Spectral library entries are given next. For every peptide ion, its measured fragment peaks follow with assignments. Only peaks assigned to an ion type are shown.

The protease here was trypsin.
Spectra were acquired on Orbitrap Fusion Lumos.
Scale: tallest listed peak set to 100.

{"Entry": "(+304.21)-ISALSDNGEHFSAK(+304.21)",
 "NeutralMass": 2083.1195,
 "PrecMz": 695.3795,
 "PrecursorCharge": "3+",
 "Mz": [110.07,305.21,418.30,451.32,522.36,531.79,576.37,609.39,664.85,756.46,891.52,1191.62],
 "rel": [90,49,39,100,47,38,38,89,30,71,43,44],
 "label": ["immonium H","intact tag","b1","y1","y2","y7-NH3 2+","b3","y3","b10 2+","y4","b6","b9"]}
Est. probability: 99%

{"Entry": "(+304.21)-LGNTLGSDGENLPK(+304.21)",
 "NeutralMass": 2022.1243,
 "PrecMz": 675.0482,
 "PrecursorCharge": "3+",
 "Mz": [260.09,274.69,301.11,305.21,317.11,379.74,418.30,451.32,475.32,548.37,589.36,661.46,662.41,672.40,690.41,775.50,785.48,803.49,860.52,947.55,1062.57,1119.60,1248.64,1362.68],
 "rel": [3,14,3,7,3,3,9,27,4,100,11,3,4,7,29,7,4,22,10,5,8,3,4,6],
 "label": ["internal GSD","y2 2+","internal GEN","intact tag","internal GSDG","y4-NH3 2+","b1","y1","b2","y2","b3","y3","a4","b4-H2O","b4","y4","b5-H2O","b5","b6","b7","b8","b9","b10","b11"]}
Est. probability: 99%

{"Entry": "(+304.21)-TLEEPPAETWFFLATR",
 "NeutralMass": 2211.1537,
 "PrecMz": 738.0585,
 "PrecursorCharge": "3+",
 "Mz": [159.09,169.10,347.20,395.19,406.26,519.35,607.35,620.39,648.39,709.36,718.37,749.43,754.42,777.43,940.50,1041.55,1170.59,1241.63,1254.64,1338.68],
 "rel": [7,7,8,17,12,24,19,6,54,7,29,18,31,100,21,21,16,16,7,31],
 "label": ["immonium W","internal PA","y3","internal EPPA","b1","b2","y5","a3","b3","y12-H2O 2+","y12 2+","a4","y6","b4","y7","y8","y9","y10","b9-H2O","y11"]}
Est. probability: 99%